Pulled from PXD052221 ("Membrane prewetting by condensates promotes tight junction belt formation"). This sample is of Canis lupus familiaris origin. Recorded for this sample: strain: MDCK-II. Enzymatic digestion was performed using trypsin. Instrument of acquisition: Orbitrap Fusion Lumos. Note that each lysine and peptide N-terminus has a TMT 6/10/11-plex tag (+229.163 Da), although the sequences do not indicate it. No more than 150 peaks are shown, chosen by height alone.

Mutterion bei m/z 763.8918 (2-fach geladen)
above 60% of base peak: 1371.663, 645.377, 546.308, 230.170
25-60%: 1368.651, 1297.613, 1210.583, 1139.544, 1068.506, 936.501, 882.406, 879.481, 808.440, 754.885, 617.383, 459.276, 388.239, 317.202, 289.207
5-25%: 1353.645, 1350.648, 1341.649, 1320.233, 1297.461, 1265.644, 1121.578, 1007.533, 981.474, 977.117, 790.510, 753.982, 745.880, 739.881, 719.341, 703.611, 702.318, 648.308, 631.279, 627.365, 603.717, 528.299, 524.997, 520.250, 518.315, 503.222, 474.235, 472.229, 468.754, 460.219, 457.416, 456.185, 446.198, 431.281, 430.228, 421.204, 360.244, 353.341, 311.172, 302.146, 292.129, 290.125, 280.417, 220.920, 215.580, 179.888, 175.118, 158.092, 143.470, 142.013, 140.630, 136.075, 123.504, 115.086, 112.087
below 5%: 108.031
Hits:
* SAASVYAGAGGSGSR 99%
Mods: only the fixed ones | Formula: C60[13C]4H104N19[15N]O23 | Monoisotopic mass: 1525.7688 Da | Precursor mass error: +0.2 ppm | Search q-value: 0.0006 | Measured neutral mass: 1525.769 Da | Cleavage: one end was not made by the enzyme | Order not shown by the fragments: S12-S14
Fragment matches: 546.308 = b4 | 230.170 = tag ion | 645.377 = b5 | 1139.544 = y13 | 459.276 = b3 | 882.406 = y10 | 808.440 = b6 | 317.202 = b1 | 1210.583 = y14 | 1068.506 = y12 | 388.239 = b2 | 617.383 = a5 | 879.481 = b7 | 754.885 = parent-H2O++ | 936.501 = b8 | 289.207 = a1 | 360.244 = a2 | 648.308 = y8 | 719.341 = y9 | 175.118 = y1 | 627.365 = b5-H2O | 302.146 = y3-NH3 | 136.075 = Y immonium | 981.474 = y11 | 528.299 = b4-H2O | 518.315 = a4 | 503.222 = y6-NH3 | 1007.533 = b9 | 446.198 = y5-NH3 | 431.281 = a3 | 631.279 = y8-NH3 | 520.250 = y6 | 158.092 = y1-NH3 | 292.129 = int YAG | 1121.578 = b11 | 702.318 = y9-NH3 | 112.087 = R-NH3 immonium